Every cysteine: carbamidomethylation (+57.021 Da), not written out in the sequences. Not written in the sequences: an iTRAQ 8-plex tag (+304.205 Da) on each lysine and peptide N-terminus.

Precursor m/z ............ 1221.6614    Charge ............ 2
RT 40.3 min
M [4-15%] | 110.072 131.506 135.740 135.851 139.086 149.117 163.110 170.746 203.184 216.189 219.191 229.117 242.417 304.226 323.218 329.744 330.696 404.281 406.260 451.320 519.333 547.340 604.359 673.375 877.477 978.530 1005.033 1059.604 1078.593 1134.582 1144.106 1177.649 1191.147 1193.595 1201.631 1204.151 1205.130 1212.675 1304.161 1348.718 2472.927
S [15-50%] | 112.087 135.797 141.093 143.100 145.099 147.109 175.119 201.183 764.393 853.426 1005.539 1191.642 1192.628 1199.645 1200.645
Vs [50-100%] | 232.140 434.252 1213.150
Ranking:
1. EIGCLTVGVVTRPFTFEGR, probability 99%
Modifications: only the fixed ones
Monoisotopic mass: 2441.3044 Da
Error: +1.6 ppm
Matched intensity: 48%
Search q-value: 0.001
Protein: Cell division protein FtsZ (ftsZ, B0JIG6)
Position in protein: 175-193
Explained peaks: 434.252 b1, 232.140 y2, 1213.150 precursor-17(2+), 1191.642 y10-18, 853.426 y7, 175.119 y1, 1192.628 y10-17, 112.087 imm. R-17, 764.393 b4, 547.340 b2, 877.477 b5, 604.359 b3, 1348.718 y12-17, 1005.033 y18(2+), 406.260 a1, 978.530 b6

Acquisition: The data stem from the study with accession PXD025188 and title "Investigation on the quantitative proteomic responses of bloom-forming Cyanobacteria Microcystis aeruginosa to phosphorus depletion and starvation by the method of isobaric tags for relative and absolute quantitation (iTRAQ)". The specimen is from Microcystis aeruginosa. Cells ground in liquid nitrogen, TCA/acetone precipitation, SDT lysis, FASP trypsin digestion, 8-plex iTRAQ labelling, pooled, SCX fractionation into 15 fractions, C18 nanoLC-MS/MS (60 min) on Q Exactive, positive mode, top-10 HCD. Experimental condition: strain: FACHB-905; material: cells; medium: BG-11 with varied phosphorus; time: 7 days; mixed conditions: phosphorus 5.4 mg/L (2 replicates), 0.054 mg/L (3 replicates), 0 mg/L (3 replicates); fraction: SCX fraction 10. Peptides were generated by digestion with trypsin. Fragment spectra were generated by HCD and measured on Q Exactive HF.